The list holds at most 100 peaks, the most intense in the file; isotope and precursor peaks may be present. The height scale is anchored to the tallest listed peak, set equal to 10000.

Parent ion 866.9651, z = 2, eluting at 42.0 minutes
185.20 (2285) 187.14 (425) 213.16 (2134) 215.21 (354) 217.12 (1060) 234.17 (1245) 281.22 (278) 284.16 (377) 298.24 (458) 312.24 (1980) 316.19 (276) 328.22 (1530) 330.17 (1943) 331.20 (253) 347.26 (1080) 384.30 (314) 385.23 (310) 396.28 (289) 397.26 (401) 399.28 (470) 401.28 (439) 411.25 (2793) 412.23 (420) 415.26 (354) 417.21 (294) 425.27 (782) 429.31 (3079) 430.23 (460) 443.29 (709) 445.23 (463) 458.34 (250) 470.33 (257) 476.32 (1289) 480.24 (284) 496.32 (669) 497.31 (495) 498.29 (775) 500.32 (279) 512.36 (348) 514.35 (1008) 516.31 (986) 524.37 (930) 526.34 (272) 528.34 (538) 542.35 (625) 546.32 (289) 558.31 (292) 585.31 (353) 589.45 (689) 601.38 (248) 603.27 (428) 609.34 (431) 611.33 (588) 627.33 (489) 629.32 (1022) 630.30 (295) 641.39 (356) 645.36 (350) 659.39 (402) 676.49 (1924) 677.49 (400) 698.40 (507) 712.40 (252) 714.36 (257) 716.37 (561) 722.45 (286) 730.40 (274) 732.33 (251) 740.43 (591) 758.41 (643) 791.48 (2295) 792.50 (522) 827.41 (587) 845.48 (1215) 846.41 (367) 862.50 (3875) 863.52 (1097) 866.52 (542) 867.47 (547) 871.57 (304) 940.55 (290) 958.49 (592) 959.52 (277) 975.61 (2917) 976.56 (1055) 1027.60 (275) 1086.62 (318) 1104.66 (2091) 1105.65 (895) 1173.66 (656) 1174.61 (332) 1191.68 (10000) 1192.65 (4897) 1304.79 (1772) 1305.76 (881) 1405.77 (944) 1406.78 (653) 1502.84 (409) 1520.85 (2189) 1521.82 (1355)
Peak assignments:
  234.17 y2 +SK
  347.26 y3 +I
  476.32 y4 +E
  589.45 y5 +L
  676.49 y6 +S
  791.48 y7 +D
  862.50 y8 +A
  975.61 y9 +I
  1104.66 y10 +E
  1191.68 y11 +S
  1304.79 y12 +I
  1405.77 y13 +T
  1520.85 y14 +D
  213.16 b2 +VL
  328.22 b3 +D
  429.31 b4 +T
  542.35 b5 +I
  629.32 b6 +S
  758.41 b7 +E
  871.57 b8 +I
  217.12 y2-NH3
  330.17 y3-NH3
  458.34 y4-H2O
  659.39 y6-NH3
  845.48 y8-NH3
  958.49 y9-NH3
  1086.62 y10-H2O
  1173.66 y11-H2O
  1502.84 y14-H2O
  411.25 b4-H2O
  524.37 b5-H2O
  611.33 b6-H2O
  740.43 b7-H2O
  185.20 a2
  401.28 a4
  514.35 a5
  601.38 a6
  730.40 a7
  412.23 b4-H2O iso1
  430.23 b4 iso1
  630.30 b6 iso1
  677.49 y6 iso1
  792.50 y7 iso1
  846.41 y8-NH3 iso1
  863.52 y8 iso1
  959.52 y9-NH3 iso1
  976.56 y9 iso1
  1105.65 y10 iso1
  1192.65 y11 iso1
  1305.76 y12 iso1
  1406.78 y13 iso1
  1521.82 y14 iso1
Best candidate: VLDTISEIADSLEISK
How sure: firm
Modified residues: none | Explained intensity: 77% | Cleavages seen: 13 of 15 | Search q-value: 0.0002 | Neutral mass: 1731.916 Da

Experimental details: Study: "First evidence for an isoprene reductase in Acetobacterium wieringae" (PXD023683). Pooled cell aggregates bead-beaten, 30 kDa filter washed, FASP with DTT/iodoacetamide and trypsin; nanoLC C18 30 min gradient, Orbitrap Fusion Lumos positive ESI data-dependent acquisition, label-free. Conditions of this sample: organism: enrichment culture (Acetobacterium wieringae and Comamonas sp.); material: cells; medium: H2/bicarbonate minimal medium; treatment: no isoprene; time: 10 days. Proteins were cut into peptides with trypsin. Instrument: Orbitrap Fusion Lumos; fragmentation: HCD. Fragment tolerance: 0.5 m/z.